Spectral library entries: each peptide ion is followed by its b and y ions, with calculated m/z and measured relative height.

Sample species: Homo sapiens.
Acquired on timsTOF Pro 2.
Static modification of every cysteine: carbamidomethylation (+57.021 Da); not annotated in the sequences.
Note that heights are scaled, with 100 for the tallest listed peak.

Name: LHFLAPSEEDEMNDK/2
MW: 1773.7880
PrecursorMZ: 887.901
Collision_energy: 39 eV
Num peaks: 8
251.150 70 b2
507.223 100 y4
511.303 55 b4
582.340 84 b5
636.266 84 y5
1096.410 62 y9
1193.463 96 y10
1524.652 39 y13

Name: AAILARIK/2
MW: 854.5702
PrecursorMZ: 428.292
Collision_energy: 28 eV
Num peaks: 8
260.197 20 y2
369.250 13 b4
416.298 18 y3
487.335 4 y4
596.388 15 b6
600.419 100 y5
713.503 38 y6
784.540 11 y7

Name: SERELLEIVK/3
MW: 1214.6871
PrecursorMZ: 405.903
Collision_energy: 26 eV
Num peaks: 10
359.265 100 y3
373.183 38 b3
488.308 57 y4
500.313 84 y8++
502.226 78 b4
564.835 84 y9++
601.392 84 y5
615.310 68 b5
728.394 74 b6
857.436 79 b7